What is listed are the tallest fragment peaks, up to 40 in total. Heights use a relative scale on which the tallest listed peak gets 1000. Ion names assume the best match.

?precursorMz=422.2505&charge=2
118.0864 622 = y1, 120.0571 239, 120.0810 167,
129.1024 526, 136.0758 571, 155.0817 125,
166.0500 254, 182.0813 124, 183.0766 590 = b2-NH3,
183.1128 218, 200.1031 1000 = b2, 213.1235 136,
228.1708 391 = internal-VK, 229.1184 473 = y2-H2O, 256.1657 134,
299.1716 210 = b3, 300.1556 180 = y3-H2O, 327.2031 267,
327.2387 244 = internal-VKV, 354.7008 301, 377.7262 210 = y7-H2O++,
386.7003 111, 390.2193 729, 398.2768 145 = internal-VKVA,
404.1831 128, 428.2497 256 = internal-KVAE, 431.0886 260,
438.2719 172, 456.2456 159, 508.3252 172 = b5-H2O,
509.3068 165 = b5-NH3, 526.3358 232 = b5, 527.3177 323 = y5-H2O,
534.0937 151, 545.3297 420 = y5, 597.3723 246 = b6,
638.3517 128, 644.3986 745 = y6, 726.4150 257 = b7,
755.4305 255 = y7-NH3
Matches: {"AQVKVAEV": "confident, 99%"}
Mods: none
Calculated monoisotopic mass: 842.4862 Da
Mass error: +0.3 ppm
Bonds covered: 5 of 7
Source protein: Mitochondrial proton/calcium exchanger protein (LETM1, O95202)
Residues: 448-455
Protein's organism: Homo sapiens
Neutral mass: 842.486 Da

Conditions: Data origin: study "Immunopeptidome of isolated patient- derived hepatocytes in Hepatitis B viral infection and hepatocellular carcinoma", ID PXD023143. Source species: Homo sapiens. The sample: extract: HLA-I bound peptides (immunoprecipitation). No protease digestion was performed before the peptides were measured. Spectra were acquired by HCD fragmentation; the instrument was Orbitrap Fusion Lumos.